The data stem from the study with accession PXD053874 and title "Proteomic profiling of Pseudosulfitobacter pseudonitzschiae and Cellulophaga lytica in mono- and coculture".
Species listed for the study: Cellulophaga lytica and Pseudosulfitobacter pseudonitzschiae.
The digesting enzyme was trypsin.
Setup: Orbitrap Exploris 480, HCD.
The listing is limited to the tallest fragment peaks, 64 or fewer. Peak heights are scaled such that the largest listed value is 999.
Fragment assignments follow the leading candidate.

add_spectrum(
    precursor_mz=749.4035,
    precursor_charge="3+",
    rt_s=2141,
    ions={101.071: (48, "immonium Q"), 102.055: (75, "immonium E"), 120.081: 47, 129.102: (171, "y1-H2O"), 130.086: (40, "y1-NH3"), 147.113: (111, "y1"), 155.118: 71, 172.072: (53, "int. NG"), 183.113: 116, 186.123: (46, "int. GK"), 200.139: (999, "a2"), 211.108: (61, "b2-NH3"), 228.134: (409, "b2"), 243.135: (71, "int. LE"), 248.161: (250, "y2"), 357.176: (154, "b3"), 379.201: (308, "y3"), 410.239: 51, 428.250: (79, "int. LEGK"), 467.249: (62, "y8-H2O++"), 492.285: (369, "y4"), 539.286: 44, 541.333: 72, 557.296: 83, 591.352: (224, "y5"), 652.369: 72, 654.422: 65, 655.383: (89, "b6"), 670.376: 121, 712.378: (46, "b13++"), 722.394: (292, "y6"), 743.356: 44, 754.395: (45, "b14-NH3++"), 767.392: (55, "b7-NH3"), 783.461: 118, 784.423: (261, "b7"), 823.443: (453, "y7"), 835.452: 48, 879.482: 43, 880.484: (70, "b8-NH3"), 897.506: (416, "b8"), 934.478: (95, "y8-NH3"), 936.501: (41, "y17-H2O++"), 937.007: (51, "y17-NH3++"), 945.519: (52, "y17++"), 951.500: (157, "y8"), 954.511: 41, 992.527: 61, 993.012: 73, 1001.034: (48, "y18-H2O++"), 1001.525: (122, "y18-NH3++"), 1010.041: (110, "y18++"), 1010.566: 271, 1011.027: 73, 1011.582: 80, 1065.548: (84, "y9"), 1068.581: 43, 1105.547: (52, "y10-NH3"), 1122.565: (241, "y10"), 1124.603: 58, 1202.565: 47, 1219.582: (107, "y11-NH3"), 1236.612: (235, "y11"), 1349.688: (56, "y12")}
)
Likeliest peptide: NLEGKLELLNGNQTMVLMTK (very strong, 99%)
Formula: C96H168N26O31S2 | Protein match: Phosphoglucomutase/phosphomannomutase alpha/beta/alpha domain I (Celly_2561, F0RIN4) | Residues: 308-327 | Species: Cellulophaga lytica | Precursor neutral mass: 2245.189 Da | Residues the ladder does not order: N1-L2, G4-L6